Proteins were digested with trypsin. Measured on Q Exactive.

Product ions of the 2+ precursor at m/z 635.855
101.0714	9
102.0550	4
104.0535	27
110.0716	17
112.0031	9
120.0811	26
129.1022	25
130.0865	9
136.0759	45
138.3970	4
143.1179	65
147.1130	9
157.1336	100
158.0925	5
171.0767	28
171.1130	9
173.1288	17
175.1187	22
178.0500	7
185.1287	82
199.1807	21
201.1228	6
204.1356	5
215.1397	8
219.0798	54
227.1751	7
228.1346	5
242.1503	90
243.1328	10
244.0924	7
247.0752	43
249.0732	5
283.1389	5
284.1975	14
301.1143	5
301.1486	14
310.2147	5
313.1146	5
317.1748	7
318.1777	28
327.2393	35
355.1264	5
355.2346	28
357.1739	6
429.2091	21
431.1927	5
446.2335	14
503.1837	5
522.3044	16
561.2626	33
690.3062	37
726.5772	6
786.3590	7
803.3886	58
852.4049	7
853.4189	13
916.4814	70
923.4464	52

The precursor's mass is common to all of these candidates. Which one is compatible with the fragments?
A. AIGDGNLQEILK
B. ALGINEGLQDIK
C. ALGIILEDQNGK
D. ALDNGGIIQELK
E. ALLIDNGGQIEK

C
How many b and y ions match? 4 for A, 5 for B, 11 for C, 2 for D and 2 for E.

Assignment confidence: 99%
Fragment assignments: 101.0714 Q immonium, 102.0550 E immonium, 129.1022 y1-H2O, 130.0865 y1-NH3, 143.1179 int. LG-CO, 147.1130 y1, 157.1336 a2, 171.1130 int. LG, 185.1287 b2, 199.1807 int. II-CO, 204.1356 y2, 215.1397 int. LE-CO, 227.1751 int. II, 242.1503 b3, 243.1328 int. LE, 244.0924 int. DQ, 284.1975 int. LGI, 301.1486 y3-NH3, 318.1777 y3, 327.2393 a4, 355.2346 b4, 429.2091 y4-NH3, 446.2335 y4, 561.2626 y5, 690.3062 y6, 786.3590 y7-NH3, 803.3886 y7, 916.4814 y8